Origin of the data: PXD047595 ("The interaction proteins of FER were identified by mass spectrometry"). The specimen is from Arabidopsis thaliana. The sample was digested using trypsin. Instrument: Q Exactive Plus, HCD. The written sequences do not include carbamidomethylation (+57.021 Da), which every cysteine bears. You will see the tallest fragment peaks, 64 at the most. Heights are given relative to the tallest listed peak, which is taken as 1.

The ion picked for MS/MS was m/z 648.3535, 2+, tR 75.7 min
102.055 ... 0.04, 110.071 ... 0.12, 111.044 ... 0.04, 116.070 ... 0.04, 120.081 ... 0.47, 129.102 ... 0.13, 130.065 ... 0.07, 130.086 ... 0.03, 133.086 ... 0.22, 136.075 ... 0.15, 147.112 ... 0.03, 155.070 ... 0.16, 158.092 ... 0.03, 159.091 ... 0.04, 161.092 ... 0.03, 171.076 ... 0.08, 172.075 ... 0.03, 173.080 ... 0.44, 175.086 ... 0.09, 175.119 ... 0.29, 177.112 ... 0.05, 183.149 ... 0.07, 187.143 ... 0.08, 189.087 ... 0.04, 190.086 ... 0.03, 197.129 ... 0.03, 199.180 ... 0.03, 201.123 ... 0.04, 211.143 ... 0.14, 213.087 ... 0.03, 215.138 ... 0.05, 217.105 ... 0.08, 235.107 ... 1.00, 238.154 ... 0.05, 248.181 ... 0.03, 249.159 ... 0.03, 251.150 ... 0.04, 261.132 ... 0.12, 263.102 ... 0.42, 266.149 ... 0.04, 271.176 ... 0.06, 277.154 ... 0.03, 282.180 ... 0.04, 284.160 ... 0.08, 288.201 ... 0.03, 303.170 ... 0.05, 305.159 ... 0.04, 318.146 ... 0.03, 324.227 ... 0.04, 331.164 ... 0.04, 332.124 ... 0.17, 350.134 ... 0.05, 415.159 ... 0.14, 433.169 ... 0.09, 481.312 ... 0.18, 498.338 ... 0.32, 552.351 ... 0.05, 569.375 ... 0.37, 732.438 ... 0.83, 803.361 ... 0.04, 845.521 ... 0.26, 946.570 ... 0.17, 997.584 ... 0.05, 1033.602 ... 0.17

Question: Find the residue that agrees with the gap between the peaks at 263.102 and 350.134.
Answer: They sit 87.032 apart, and that matches serine (S) (residue mass 87.032).

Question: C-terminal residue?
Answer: R (arginine).

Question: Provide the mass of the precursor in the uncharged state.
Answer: Taking the proton mass 1.00728 off the m/z and then multiplying by 2 gives 1294.692 Da.

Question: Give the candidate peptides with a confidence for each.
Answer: DFSTLYAPLIR, probability 0.99

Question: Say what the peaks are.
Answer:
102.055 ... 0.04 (?), 110.071 ... 0.12 (?), 111.044 ... 0.04 (?), 116.070 ... 0.04 (?), 120.081 ... 0.47 (immonium F), 129.102 ... 0.13 (?), 130.065 ... 0.07 (?), 130.086 ... 0.03 (?), 133.086 ... 0.22 (?), 136.075 ... 0.15 (immonium Y), 147.112 ... 0.03 (?), 155.070 ... 0.16 (?), 158.092 ... 0.03 (y1-NH3), 159.091 ... 0.04 (?), 161.092 ... 0.03 (ST-CO internal), 171.076 ... 0.08 (ST-H2O internal), 172.075 ... 0.03 (?), 173.080 ... 0.44 (?), 175.086 ... 0.09 (?), 175.119 ... 0.29 (y1), 177.112 ... 0.05 (?), 183.149 ... 0.07 (PL-CO internal), 187.143 ... 0.08 (TL-CO internal), 189.087 ... 0.04 (ST internal), 190.086 ... 0.03 (?), 197.129 ... 0.03 (TL-H2O internal), 199.180 ... 0.03 (?), 201.123 ... 0.04 (?), 211.143 ... 0.14 (PL internal), 213.087 ... 0.03 (?), 215.138 ... 0.05 (TL internal), 217.105 ... 0.08 (?), 235.107 ... 1.00 (a2), 238.154 ... 0.05 (?), 248.181 ... 0.03 (?), 249.159 ... 0.03 (LY-CO internal), 251.150 ... 0.04 (?), 261.132 ... 0.12 (?), 263.102 ... 0.42 (b2), 266.149 ... 0.04 (?), 271.176 ... 0.06 (y2-NH3), 277.154 ... 0.03 (LY internal), 282.180 ... 0.04 (APL internal), 284.160 ... 0.08 (?), 288.201 ... 0.03 (y2), 303.170 ... 0.05 (?), 305.159 ... 0.04 (?), 318.146 ... 0.03 (?), 324.227 ... 0.04 (PLI internal), 331.164 ... 0.04 (?), 332.124 ... 0.17 (b3-H2O), 350.134 ... 0.05 (b3), 415.159 ... 0.14 (?), 433.169 ... 0.09 (b4-H2O), 481.312 ... 0.18 (y4-NH3), 498.338 ... 0.32 (y4), 552.351 ... 0.05 (y5-NH3), 569.375 ... 0.37 (y5), 732.438 ... 0.83 (y6), 803.361 ... 0.04 (?), 845.521 ... 0.26 (y7), 946.570 ... 0.17 (y8), 997.584 ... 0.05 (?), 1033.602 ... 0.17 (y9)